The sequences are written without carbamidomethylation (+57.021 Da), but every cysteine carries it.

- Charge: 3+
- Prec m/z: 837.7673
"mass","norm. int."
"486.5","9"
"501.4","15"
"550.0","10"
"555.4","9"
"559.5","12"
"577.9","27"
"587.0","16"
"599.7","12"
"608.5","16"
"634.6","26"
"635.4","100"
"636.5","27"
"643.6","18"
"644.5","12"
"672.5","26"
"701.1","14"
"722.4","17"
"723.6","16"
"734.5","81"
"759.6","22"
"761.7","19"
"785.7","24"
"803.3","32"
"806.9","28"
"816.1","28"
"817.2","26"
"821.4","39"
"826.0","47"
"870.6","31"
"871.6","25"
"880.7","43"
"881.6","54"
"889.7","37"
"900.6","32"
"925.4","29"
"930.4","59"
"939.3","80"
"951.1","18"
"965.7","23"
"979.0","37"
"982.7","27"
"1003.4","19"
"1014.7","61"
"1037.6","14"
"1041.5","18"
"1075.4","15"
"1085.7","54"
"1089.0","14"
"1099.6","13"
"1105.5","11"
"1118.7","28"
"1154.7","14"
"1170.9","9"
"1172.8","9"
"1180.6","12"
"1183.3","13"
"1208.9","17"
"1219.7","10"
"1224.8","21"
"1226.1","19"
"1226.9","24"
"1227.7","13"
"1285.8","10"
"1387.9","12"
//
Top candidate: DLSDKVIVTNSIDETFVPYVEK
Estimated confidence: almost certain, 99%
Calculated mass: 2510.2792 Da
Explained intensity: 49%
Cleavages seen: 14 of 21
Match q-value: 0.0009
Protein's organism: Staphylococcus aureus
Order not fixed by the main ion series: D1-D4, V6-V8, P18-V20
Fragment ions: 635.4 is y5; 734.5 is y6; 881.6 is y7; 982.7 is y8; 821.4 is y14²⁺; 1041.5 is y18²⁺; 559.5 is b5; 870.6 is b8; 486.5 is b9²⁺; 1085.7 is b10; 1172.8 is b11; 587.0 is b11²⁺; 1285.8 is b12; 643.6 is b12²⁺; 701.1 is b13²⁺; 816.1 is b15²⁺; 889.7 is b16²⁺; 939.3 is b17²⁺; 1118.7 is b20²⁺; 1183.3 is b21²⁺; 1154.7 is b11-H2O; 577.9 is b11-H2O²⁺; 634.6 is b12-H2O²⁺; 880.7 is b16-H2O²⁺; 636.5 is y5+i

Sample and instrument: Taxon: Staphylococcus aureus subsp. aureus str. Newman. Sample details: strain: Newman; material: cells; medium: chemically defined medium without methionine; treatment: methionine addition after methionine deprivation; dose: 10 mM methionine. Enzymatic digestion was performed using trypsin. Low-resolution MS/MS; allow 0.5 m/z on fragment masses.